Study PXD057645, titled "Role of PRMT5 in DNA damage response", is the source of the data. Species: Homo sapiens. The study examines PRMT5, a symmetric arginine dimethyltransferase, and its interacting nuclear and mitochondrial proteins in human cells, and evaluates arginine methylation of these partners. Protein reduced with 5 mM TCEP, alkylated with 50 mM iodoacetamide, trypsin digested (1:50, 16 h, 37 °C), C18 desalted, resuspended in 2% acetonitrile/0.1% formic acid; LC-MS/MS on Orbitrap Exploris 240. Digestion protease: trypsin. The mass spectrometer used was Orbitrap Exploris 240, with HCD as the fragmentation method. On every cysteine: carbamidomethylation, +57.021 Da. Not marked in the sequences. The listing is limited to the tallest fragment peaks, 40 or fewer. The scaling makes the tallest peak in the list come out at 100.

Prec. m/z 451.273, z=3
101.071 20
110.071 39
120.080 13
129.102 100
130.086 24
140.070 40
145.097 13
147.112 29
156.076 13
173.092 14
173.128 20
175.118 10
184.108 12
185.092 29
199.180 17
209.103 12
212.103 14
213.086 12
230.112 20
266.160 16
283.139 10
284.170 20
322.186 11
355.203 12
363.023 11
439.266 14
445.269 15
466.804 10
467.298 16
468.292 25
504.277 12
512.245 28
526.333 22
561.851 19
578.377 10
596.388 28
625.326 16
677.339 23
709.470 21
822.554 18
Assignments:
  101.071 a1+
  110.071 immonium H
  129.102 y1-H2O+
  130.086 y1-NH3+
  145.097 internal TA-CO
  147.112 y1+
  173.092 internal TA
  209.103 internal AH
  212.103 b2-H2O+
  213.086 b2-NH3+
  230.112 b2+
  266.160 y2-H2O+
  283.139 b3-H2O+
  284.170 y2+
  322.186 internal LAH
  355.203 y3+
  445.269 precursor-H2O+++
  467.298 y8-NH3++
  468.292 y4+
  512.245 b5-H2O+
  526.333 y9++
  561.851 y10++
  596.388 y5+
  625.326 b6-H2O+
  709.470 y6+
  822.554 y7+
Peptide candidates:
* QTATQLLKLAHK: confident, 99%
Modified residues: none
Matched intensity: 71%
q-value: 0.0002
Precursor neutral mass: 1350.797 Da